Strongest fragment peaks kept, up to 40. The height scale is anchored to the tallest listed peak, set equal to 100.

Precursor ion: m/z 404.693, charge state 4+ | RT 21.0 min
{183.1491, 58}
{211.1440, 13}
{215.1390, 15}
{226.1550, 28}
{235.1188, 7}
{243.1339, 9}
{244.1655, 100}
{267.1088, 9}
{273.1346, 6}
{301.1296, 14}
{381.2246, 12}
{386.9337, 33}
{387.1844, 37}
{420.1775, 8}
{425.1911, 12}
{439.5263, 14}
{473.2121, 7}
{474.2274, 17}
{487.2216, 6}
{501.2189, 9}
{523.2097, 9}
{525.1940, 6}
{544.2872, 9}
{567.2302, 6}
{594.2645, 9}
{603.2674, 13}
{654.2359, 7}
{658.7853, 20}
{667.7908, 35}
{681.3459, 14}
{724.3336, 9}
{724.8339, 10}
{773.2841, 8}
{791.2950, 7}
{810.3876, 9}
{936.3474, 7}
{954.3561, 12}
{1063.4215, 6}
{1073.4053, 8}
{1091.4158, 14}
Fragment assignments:
y2 +PK 244.1655
y3 +H 381.2246
y4 +Y 544.2872
y5 +H 681.3459
y6 +E 810.3876
y7^2 +H 474.2274
y9^2 +EE 603.2674
y10^2 +E 667.7908
y11^2 +I 724.3336
y12^4 +P 386.9337
y2-H2O 226.1550
y9-H2O^2 594.2645
y10-H2O^2 658.7853
int. IEEE 501.2189
int. EEEH 525.1940
int. HEHY 567.2302
y12^4 isotope 387.1844
y11^2 isotope 724.8339
Ranked matches:
1. APIEEEHEHYHPK	near certain
Calculated mass: 1614.7427 Da; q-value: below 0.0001; Protein: NADH-ubiquinone oxidoreductase-like protein (CTHT_0016630, G0S2B3); Location: 2-14; Species: Chaetomium thermophilum; Measured neutral mass: 1614.743 Da

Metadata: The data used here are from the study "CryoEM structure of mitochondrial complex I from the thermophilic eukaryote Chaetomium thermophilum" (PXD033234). The analysed material came from Thermochaetoides thermophila. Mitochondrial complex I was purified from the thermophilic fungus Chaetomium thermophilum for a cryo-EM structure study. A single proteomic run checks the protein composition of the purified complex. Digest: trypsin. Spectra were recorded on Orbitrap Fusion Lumos using HCD fragmentation.